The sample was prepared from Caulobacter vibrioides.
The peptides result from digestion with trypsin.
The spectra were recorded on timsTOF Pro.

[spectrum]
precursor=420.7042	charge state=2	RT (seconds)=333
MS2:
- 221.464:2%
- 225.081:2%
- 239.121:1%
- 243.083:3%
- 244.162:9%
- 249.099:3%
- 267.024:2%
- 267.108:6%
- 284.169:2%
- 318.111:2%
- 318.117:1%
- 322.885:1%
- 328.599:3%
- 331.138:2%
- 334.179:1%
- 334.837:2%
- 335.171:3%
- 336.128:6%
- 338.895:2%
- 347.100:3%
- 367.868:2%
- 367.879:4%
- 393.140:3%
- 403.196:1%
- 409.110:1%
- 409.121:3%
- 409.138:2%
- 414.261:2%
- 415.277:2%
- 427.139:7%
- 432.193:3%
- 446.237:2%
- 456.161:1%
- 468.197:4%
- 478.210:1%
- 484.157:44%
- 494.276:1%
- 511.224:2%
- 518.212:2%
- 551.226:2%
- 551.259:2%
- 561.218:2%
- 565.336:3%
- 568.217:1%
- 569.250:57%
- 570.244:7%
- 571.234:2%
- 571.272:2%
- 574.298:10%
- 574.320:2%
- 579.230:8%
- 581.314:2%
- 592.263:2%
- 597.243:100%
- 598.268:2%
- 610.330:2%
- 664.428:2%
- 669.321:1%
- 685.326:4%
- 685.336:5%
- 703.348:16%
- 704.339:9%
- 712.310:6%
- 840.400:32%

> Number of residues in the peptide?
Residue count: 7.

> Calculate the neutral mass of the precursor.
Mass (neutral) 839.394 Da, computed as (m/z − 1.00728) × 2.

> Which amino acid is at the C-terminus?
It is lysine (K).

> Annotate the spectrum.
y2 = 244.162 | b2-H2O = 249.099 | b2 = 267.108 | EC(+57.02)G internal = 347.100 | b3-H2O = 409.121 | b3 = 427.139 | a4 = 456.161 | b4 = 484.157 | a5 = 569.250 | y5 = 574.298 | b5-H2O = 579.230 | b5 = 597.243 | y6-H2O = 685.336 | y6 = 703.348 | prec = 840.400

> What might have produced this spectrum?
  HEC(+57.02)GLPK 0.95